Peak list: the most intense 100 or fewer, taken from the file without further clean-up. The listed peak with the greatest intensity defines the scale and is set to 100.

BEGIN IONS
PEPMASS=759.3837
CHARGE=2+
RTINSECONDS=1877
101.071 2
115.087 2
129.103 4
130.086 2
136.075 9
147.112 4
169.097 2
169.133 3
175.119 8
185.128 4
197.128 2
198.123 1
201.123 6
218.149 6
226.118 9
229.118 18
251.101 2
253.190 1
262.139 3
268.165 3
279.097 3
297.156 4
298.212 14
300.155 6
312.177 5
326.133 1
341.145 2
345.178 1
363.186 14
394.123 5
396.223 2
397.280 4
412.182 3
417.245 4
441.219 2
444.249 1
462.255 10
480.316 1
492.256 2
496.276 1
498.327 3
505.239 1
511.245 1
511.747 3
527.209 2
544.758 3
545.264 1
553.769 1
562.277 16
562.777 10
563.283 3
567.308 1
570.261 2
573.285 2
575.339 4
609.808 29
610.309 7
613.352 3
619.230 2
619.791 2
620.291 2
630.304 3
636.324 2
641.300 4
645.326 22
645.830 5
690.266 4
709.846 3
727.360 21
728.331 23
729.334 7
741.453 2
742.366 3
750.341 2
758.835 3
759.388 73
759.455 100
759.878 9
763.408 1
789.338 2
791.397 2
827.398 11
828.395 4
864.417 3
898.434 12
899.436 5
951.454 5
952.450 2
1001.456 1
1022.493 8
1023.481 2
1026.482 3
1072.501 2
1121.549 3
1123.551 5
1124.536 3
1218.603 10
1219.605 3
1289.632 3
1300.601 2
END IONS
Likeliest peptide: VEAPVASHPGPEEAK (prob. 0.99)
Mods: none; Formula: C66H104N18O23; Monoisotopic mass: 1516.7522 Da; Mass error: +0.4 ppm; Observed mass: 1516.753 Da
Fragment assignments: 129.103: y1-H2O, 130.086: y1-NH3, 147.112: y1, 201.123: a2, 218.149: y2, 229.118: b2, 268.165: int APV, 300.155: b3, 492.256: int PVASH, 496.276: b5, 511.747: y10 2+, 567.308: b6, 573.285: y5, 609.808: y12 2+, 610.309: y12 2+ 13C, 630.304: y6, 645.326: y13 2+, 645.830: y13 2+ 13C, 709.846: y14 2+, 727.360: y7, 763.408: a8, 791.397: b8, 864.417: y8, 951.454: y9, 952.450: y9 13C, 1022.493: y10, 1121.549: y11, 1218.603: y12, 1219.605: y12 13C, 1289.632: y13, 1300.601: b13
Apparently also in the isolation window: YDDPQAVSAEEHR (2+, m/z 758.84): 175.119: y1, 279.097: b2, 312.177: y2, 394.123: b3, 441.219: y3, 570.261: y4, 619.230: b5, 641.300: y5, 690.266: b6, 728.331: y6, 789.338: b7, 827.398: y7, 898.434: y8, 1123.551: y10

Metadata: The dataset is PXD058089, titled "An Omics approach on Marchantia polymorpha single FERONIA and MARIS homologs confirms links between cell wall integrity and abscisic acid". organism=Marchantia polymorpha. Experimental condition: run type: fraction series; material: thallus with rhizoids; pooled conditions: Tak-1, Tak-2, Mpfer-1, Mpmri-1; extract: strong cation exchange fractionation; fraction: SCX fraction 5. Protease: trypsin. Instrument used: Q Exactive Plus. Fragmentation used: HCD.